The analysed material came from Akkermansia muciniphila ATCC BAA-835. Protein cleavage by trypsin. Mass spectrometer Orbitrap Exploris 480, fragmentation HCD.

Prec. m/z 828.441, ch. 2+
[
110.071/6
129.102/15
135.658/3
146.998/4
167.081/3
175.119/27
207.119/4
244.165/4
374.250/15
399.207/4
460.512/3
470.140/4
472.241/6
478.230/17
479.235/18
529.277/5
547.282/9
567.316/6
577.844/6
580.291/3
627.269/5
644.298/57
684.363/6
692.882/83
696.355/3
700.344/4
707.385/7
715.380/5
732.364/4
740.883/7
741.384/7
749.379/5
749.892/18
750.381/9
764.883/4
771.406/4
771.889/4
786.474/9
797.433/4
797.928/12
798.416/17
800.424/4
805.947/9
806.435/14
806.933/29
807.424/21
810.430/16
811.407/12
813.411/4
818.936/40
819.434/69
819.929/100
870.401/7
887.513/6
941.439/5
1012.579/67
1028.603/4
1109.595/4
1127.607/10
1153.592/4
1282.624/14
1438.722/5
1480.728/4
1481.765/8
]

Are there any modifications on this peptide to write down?
No modification to report.

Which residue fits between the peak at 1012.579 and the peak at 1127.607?
The gap comes to 115.028. The residue that fits is aspartate (D), residue mass 115.027.

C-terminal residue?
R, that is, arginine.

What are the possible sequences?
AAETRDPEALVEKAR
Estimated confidence: 99%

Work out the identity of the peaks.
175.119 y1 | 374.250 y3 | 786.474 y7 | 1012.579 y9 | 1127.607 y10 | 692.882 y12^2 | 529.277 b5 | 644.298 b6 | 870.401 b8 | 941.439 b9 | 1153.592 b11 | 1282.624 b12 | 1481.765 b14 | 741.384 b14^2 | 1109.595 y10-H2O | 684.363 y12-NH3^2 | 627.269 b6-NH3 | 732.364 b14-H2O^2 | 819.434 precursor-H2O^2 | 819.929 precursor-NH3^2

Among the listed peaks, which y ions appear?
y1, y3, y7, y9, y10 and y12.

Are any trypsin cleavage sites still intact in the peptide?
Missed after R5 and K13; count 2.